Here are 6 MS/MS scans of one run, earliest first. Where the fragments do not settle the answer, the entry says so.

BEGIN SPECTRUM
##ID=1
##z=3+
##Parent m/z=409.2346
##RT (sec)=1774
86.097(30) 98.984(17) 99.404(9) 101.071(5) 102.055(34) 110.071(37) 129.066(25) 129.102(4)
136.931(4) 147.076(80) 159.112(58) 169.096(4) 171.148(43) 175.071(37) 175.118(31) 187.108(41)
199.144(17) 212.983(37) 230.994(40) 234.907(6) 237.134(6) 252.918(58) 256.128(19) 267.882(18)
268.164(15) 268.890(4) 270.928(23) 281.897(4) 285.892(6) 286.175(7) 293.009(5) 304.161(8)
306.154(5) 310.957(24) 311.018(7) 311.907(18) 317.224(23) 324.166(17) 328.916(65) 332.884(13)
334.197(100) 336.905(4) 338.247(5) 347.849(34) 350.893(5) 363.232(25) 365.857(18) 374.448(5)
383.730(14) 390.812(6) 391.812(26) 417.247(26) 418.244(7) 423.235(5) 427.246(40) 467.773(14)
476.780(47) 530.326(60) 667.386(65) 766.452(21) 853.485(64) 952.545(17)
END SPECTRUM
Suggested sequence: SSVVSVHLIER (prob. 0.99)
Mods: none
Formula: C53H92N16O17
Matched intensity: 64%
Neutral mass: 1224.682 Da
Peak identities: 86.097 is L/I immonium; 102.055 is E immonium; 110.071 is H immonium; 147.076 is a2; 159.112 is int(SV-CO); 169.096 is int(SV-H2O); 171.148 is int(VV-CO); 175.071 is b2; 175.118 is y1; 187.108 is int(SV); 199.144 is int(VV); 237.134 is int(VH); 256.128 is b3-H2O; 268.164 is int(SVV-H2O); 286.175 is int(SVV); 304.161 is y2; 306.154 is int(SVH-H2O); 324.166 is int(SVH); 334.197 is y5²⁺; 383.730 is y6²⁺; 417.247 is y3; 418.244 is y7-H2O²⁺; 423.235 is int(VSVH); 427.246 is y7²⁺; 467.773 is y8-H2O²⁺; 476.780 is y8²⁺; 530.326 is y4; 667.386 is y5; 766.452 is y6; 853.485 is y7; 952.545 is y8

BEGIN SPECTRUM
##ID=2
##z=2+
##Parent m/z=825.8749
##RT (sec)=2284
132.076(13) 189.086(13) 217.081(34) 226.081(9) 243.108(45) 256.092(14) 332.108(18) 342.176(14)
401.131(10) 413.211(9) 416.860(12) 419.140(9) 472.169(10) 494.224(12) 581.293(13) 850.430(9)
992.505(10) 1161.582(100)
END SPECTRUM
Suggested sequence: SEDSAPVDTLAASEMK (prob. 0.90)
Mods: none
Formula: C67H111N17O29S
Matched intensity: 65%
Neutral mass: 1649.735 Da
Peak identities: 189.086 is a2; 217.081 is b2; 332.108 is b3; 401.131 is b4-H2O; 419.140 is b4; 472.169 is b5-H2O; 494.224 is y4; 581.293 is y11²⁺; 850.430 is y8; 1161.582 is y11

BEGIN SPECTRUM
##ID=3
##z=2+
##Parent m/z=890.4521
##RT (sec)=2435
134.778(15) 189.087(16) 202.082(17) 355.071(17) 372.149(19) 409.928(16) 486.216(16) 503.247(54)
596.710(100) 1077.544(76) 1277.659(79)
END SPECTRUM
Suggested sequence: TSSNLSISSEEASQLVK (prob. 0.60)
Neutral mass: 1778.890 Da
Peak identities: 189.087 is b2; 202.082 is int(SN); 372.149 is b4-H2O; 486.216 is b5-NH3; 503.247 is b5; 1077.544 is y10; 1277.659 is y12

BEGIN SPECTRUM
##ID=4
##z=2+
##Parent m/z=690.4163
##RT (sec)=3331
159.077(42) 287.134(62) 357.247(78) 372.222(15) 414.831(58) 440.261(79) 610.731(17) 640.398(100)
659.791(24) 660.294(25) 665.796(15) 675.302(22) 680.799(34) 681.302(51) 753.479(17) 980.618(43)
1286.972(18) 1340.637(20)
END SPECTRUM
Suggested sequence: SAAGINLLPSVPLK (prob. 0.90)
Mods: none
Formula: C63H110N16O18
Matched intensity: 48%
Neutral mass: 1378.818 Da
Peak identities: 159.077 is b2; 287.134 is b4; 357.247 is y3; 640.398 is y6; 753.479 is y7; 980.618 is y9

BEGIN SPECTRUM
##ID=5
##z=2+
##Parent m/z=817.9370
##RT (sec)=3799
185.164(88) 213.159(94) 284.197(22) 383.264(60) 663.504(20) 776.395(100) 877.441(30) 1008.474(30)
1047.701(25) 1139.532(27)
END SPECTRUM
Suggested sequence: VILGLMMTPAQFDAK (prob. 0.90)
Mods: none
Formula: C74H123N17O20S2
Matched intensity: 91%
Neutral mass: 1633.859 Da
Peak identities: 185.164 is a2; 213.159 is b2; 284.197 is int(ILG); 383.264 is b4; 776.395 is y7; 877.441 is y8; 1008.474 is y9; 1139.532 is y10

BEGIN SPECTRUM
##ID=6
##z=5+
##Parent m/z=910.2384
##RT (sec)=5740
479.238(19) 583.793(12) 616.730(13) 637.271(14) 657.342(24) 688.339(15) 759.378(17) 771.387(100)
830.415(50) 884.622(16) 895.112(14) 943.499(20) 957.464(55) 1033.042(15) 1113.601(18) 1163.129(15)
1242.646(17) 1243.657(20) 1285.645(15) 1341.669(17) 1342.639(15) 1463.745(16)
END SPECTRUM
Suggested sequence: RAAPFNNWMEGAM(+15.99)EDLQDMFIVHTIEEIEGLIAAHEQFK (prob. 0.55); or RAAPFNNWMEGAMEDLQDM(+15.99)FIVHTIEEIEGLIAAHEQFK (prob. 0.20); or RAAPFNNWM(+15.99)EGAMEDLQDMFIVHTIEEIEGLIAAHEQFK (prob. 0.15)
These differ only in where the modification sits.
Neutral mass: 4546.156 Da
Peak identities (best match): 479.238 is b8²⁺; 657.342 is b6; 688.339 is y5; 759.378 is y6; 771.387 is b7; 830.415 is y7; 943.499 is y8; 957.464 is b8; 1113.601 is y10; 1242.646 is y11; 1243.657 is y11 isotope; 1285.645 is y22²⁺; 1463.745 is y25²⁺

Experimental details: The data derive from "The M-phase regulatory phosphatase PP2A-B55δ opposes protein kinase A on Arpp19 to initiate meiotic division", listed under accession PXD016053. The sample comes from Xenopus laevis. The study asks which phosphatase dephosphorylates Arpp19 at serine 109 to release Xenopus oocytes from prophase arrest in response to progesterone, and identifies PP2A-B55δ. Proteomic analysis by LC-MS/MS was used in support of this work. The digestion used trypsin. Acquired on Q Exactive Plus.